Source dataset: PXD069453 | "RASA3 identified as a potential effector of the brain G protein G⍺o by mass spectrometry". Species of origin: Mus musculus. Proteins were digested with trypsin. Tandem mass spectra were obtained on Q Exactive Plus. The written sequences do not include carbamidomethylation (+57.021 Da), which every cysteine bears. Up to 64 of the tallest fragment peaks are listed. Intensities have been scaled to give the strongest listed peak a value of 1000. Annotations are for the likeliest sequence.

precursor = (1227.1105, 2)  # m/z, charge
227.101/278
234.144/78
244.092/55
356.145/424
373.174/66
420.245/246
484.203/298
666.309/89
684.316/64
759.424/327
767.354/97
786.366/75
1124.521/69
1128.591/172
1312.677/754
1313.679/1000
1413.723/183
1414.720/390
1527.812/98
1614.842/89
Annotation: [(234.14, "y2 +SK"), (420.25, "y4 +SV"), (759.42, "y7 +PEI"), (1128.59, "y11"), (1312.68, "y13 +PS"), (1413.72, "y14 +T"), (244.09, "b3 +EGG"), (1124.52, "b11-NH3"), (356.15, "int. PEE"), (484.20, "int. PEEQ"), (684.32, "int. PEEQSL"), (1313.68, "y13 iso1")]
Possible identities:
* EGGLPEEQSLTPSPSANPEISVSK 90%
Monoisotopic mass: 2452.1969 Da
Matched intensity: 76%
Bond coverage: 7 of 23
Protein match: LIM and calponin homology domains-containing protein 1 (Limch1, Q3UH68)
Location: 889-912
Observed mass: 2452.206 Da
Stretches of unproven order: E1-G3, L4-L10, P12-S13, P14-N17, P18-I20, S21-V22, S23-K24